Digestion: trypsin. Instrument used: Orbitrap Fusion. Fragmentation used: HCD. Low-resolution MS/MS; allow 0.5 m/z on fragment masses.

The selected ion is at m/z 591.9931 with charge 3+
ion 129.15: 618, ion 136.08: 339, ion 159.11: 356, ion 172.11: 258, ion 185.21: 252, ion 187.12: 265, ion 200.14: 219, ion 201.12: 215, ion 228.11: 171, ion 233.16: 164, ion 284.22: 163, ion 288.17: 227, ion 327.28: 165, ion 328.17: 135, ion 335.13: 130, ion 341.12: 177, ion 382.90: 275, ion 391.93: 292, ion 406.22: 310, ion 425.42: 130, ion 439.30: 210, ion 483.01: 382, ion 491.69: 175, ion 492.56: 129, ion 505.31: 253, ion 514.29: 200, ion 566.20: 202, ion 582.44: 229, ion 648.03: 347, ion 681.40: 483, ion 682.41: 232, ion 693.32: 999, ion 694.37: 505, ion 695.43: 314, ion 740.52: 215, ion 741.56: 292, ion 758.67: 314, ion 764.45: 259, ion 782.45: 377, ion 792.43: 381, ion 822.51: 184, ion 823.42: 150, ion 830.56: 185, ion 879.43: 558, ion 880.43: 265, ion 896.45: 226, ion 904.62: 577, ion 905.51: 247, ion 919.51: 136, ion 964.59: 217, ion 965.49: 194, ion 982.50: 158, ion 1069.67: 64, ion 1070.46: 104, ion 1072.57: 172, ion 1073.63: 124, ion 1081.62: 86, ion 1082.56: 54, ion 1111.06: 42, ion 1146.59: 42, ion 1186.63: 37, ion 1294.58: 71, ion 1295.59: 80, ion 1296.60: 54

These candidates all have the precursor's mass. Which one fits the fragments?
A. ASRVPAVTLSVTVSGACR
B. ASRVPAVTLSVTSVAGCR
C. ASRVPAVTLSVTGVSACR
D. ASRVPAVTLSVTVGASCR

Option: B; peptide: ASRVPAVTLSVTSVAGCR. Looking at matched b and y ions, we get 13 for A, 15 for B, 12 for C and 12 for D.

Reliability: 99%
Peak annotations: 159.11 (b2), 335.13 (y3), 341.12 (b7^2), 391.93 (b8^2), 406.22 (y4), 439.30 (b9-H2O^2), 483.01 (b10-H2O^2), 491.69 (b10^2), 505.31 (y5), 582.44 (b6), 681.40 (b7), 682.41 (b7 13C), 693.32 (y7), 694.37 (y7 13C), 764.45 (b8-H2O), 782.45 (b8), 792.43 (y8), 879.43 (y9), 880.43 (y9 13C), 964.59 (b10-H2O), 982.50 (b10), 1081.62 (b11), 1082.56 (b11 13C)